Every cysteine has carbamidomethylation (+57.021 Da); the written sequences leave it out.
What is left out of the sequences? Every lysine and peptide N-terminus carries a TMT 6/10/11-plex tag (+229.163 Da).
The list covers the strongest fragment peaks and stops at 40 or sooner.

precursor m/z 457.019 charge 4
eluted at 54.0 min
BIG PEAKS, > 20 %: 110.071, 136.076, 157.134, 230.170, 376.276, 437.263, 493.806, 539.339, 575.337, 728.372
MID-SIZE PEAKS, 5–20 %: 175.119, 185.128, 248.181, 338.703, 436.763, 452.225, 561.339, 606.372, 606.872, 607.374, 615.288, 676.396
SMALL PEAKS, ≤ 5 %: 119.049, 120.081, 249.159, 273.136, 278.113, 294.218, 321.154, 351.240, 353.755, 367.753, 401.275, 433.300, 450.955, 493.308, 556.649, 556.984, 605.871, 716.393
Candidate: NKGDLYHYK
Confidence: very high
Competing matches: none in contention
Mods: only the fixed ones; Elemental formula: C76[13C]12H136N17[15N]3O21; Calculated mass: 1824.0503 Da; Cleavages seen: 6 of 8; Neutral mass: 1824.047 Da; Order not fixed by the main ion series: N1-K2, G3-D4
Marked peaks: 110.071 [immonium H]; 136.076 [immonium Y]; 230.170 [tag ion]; 338.703 [y3++]; 351.240 [b2++]; 376.276 [y1]; 437.263 [b4++]; 493.806 [b5++]; 539.339 [y2]; 575.337 [b6++]; 676.396 [y3]; 716.393 [b8-H2O++]

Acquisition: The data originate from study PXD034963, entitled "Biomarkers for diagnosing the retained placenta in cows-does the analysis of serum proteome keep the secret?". Source organism: Bos taurus. The sample: material: serum; time: 12-24 h after calving; mixed groups: retained placenta and physiologic puerperium samples plus pooled internal standard. The sample was digested using trypsin. Acquired on Q Exactive.